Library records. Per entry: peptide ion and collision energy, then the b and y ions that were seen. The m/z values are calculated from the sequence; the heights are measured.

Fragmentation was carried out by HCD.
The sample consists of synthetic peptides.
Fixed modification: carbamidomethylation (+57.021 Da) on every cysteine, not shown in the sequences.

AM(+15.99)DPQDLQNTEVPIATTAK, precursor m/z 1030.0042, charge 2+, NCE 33
BEGIN PEAKS
147.1128 <4%> y1
218.1499 <7%> y2
219.0798 <6%> b2
319.1976 <13%> y3
334.1067 <16%> b3
420.2453 <19%> y4
431.1595 <1%> b4
491.2824 <22%> y5
559.2181 <5%> b5
604.3665 <2%> y6
674.2450 <7%> b6
701.4192 <100%> y7
787.3291 <14%> b7
800.4876 <13%> y8
863.4545 <10%> y16 2+
915.3876 <5%> b8
929.5302 <9%> y9
1029.4305 <1%> b9
1030.5779 <12%> y10
1144.6208 <16%> y11
1272.6794 <10%> y12
1358.5892 <1%> b12
1385.7634 <5%> y13
1500.7904 <3%> y14
END PEAKS

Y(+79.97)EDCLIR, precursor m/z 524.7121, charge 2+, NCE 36
BEGIN PEAKS
175.1190 <83%> y1
288.2030 <43%> y2
373.0795 <22%> b2
401.2871 <26%> y3
488.1065 <5%> b3
561.3177 <61%> y4
676.3447 <100%> y5
761.2212 <1%> b5
805.3873 <27%> y6
END PEAKS

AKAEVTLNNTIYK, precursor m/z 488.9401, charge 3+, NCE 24
BEGIN PEAKS
147.1128 <15%> y1
200.1394 <8%> b2
250.1474 <1%> b5 2+
262.6576 <1%> y4 2+
271.1765 <1%> b3
300.6712 <16%> b6 2+
310.1761 <28%> y2
319.6790 <2%> y5 2+
357.2133 <3%> b7 2+
376.7005 <7%> y6 2+
400.2191 <11%> b4
414.2347 <2%> b8 2+
423.2602 <17%> y3
433.2425 <13%> y7 2+
471.2562 <5%> b9 2+
483.7664 <5%> y8 2+
499.2875 <32%> b5
521.7800 <6%> b10 2+
524.3079 <21%> y4
533.3006 <1%> y9 2+
600.3351 <71%> b6
638.3508 <34%> y5
713.4192 <15%> b7
752.3937 <100%> y6
827.4622 <4%> b8
865.4778 <22%> y7
941.5051 <2%> b9
966.5255 <4%> y8
1042.5527 <1%> b10
END PEAKS

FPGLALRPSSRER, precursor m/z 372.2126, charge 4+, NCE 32
BEGIN PEAKS
175.1190 <23%> y1
245.1284 <1%> b2
304.1616 <2%> y2
334.1931 <1%> y8 3+
357.8721 <6%> y9 3+
366.1934 <11%> y6 2+
395.5668 <13%> y10 3+
414.5739 <100%> y11 3+
415.2340 <20%> b4
444.2439 <1%> y7 2+
446.9249 <31%> y12 3+
500.7859 <4%> y8 2+
536.3045 <19%> y9 2+
591.8408 <13%> b11 2+
592.8466 <8%> y10 2+
621.3573 <31%> y11 2+
731.3795 <4%> y6
END PEAKS

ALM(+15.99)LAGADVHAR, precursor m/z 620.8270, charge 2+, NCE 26
BEGIN PEAKS
175.1190 <4%> y1
185.1284 <7%> b2
246.1561 <6%> y2
332.1638 <48%> b3
383.2150 <8%> y3
398.7067 <1%> y8 2+
445.2479 <19%> b4
455.2487 <2%> y9 2+
482.2834 <9%> y4
516.2850 <23%> b5
528.7664 <63%> y10 2+
573.3065 <4%> b6
585.3084 <8%> y11 2+
597.3104 <13%> y5
644.3436 <4%> b7
668.3475 <12%> y6
725.3689 <100%> y7
759.3705 <2%> b8
796.4060 <66%> y8
858.4390 <2%> b9
909.4901 <46%> y9
995.4979 <3%> b10
1056.5255 <8%> y10
1066.5350 <2%> b11
END PEAKS